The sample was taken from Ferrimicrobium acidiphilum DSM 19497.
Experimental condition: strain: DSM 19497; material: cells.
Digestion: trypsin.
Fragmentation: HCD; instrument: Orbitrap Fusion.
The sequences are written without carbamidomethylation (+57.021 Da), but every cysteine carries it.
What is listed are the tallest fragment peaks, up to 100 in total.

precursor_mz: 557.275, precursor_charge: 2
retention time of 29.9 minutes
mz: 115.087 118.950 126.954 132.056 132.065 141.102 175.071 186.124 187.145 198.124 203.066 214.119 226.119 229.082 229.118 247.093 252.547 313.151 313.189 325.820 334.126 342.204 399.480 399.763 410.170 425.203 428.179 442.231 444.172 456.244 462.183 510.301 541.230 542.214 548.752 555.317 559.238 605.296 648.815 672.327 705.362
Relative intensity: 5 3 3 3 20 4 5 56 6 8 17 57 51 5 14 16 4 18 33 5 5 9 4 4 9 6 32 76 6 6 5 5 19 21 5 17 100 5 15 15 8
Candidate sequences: no confident match
Observed mass: 1112.535 Da